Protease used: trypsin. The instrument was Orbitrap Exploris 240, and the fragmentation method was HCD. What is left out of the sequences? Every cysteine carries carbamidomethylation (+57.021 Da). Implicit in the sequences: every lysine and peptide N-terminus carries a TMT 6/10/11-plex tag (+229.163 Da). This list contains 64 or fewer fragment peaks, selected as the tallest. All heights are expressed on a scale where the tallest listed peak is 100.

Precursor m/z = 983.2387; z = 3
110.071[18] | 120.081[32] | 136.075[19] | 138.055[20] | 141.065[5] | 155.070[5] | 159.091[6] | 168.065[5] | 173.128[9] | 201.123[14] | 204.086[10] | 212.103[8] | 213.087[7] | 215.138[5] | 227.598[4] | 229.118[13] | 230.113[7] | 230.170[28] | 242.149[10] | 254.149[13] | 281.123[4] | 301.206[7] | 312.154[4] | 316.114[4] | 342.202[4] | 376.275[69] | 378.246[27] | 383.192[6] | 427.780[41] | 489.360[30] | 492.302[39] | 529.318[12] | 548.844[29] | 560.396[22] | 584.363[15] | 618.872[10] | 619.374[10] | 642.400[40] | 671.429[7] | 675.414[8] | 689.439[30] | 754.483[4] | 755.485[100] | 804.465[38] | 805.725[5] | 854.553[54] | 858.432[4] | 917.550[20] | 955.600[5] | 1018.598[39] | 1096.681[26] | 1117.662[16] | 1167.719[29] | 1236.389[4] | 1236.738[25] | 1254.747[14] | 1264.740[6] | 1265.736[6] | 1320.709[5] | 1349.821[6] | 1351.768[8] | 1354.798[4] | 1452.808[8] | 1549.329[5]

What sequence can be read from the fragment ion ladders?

The precursor's neutral mass is 2946.694 Da, given m/z 983.2387 and charge 3+.

y series, read from the C-terminus, beginning at water plus a proton (19.018):
y1 376.275: +357.257 = K(+229.16)
y2 489.360: +113.085 = L/I
y3 560.396: +71.036 = A
y4 689.439: +129.043 = E
y5 804.465: +115.026 = D
y6 917.550: +113.085 = L/I
y7 1018.598: +101.048 = T
y8 1117.662: +99.064 = V
y9 1264.740: +147.078 = F
y10 1351.768: +87.028 = S
y11 1452.808: +101.040 = T
From the last y ion to the intact peptide (MH+): 1494.89 = a gap, not read here

b ladder from the N-terminus, baseline proton = 1.007:
b1 301.206: +300.199 = A with the terminal +229.16
b3 529.318: +228.112 = a gap that may be D + L/I, or E + V, or M + P (this step gives no order)
b4 642.400: +113.082 = L/I
b5 755.485: +113.085 = L/I
b6 854.553: +99.068 = V
b8 1096.681: +242.128 = a gap that may be E + L/I (this step gives no order)
b9 1167.719: +71.038 = A
b10 1254.747: +87.028 = S

Given the precursor mass, the b ion at 1254.747 and the y ion at 1452.808 break bonds that are 241.15 apart: a gap that may be L/I + Q (this step gives no order)

That gives A[gap 228.112]LLV[gap 242.128]AS[gap 241.15]TSFVTLDEALK; these steps do not settle the rest. L is written for L/I.

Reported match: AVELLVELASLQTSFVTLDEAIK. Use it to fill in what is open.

Gap 228.112 -> VE (228.111)
Gap 242.128 -> EL (242.127)
Gap 241.15 -> LQ (241.143)
Peptide mass: 2946.693 Da (calculated).

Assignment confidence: firm
What each peak is: 120.081 = immonium F, 173.128 = int. SL-CO, 201.123 = int. SL, 212.103 = int. QT-H2O, 215.138 = int. TL, 229.118 = int. VE, 230.113 = int. QT, 230.170 = cleaved tag, 242.149 = int. LQ, 301.206 = b1, 316.114 = int. DEA, 342.202 = int. VEL, 376.275 = y1, 489.360 = y2, 529.318 = b3, 560.396 = y3, 642.400 = b4, 671.429 = y4-H2O, 689.439 = y4, 755.485 = b5, 804.465 = y5, 854.553 = b6, 917.550 = y6, 1018.598 = y7, 1096.681 = b8, 1117.662 = y8, 1167.719 = b9, 1236.738 = b10-H2O, 1254.747 = b10, 1264.740 = y9, 1265.736 = y9 13C, 1349.821 = b11-H2O, 1351.768 = y10, 1452.808 = y11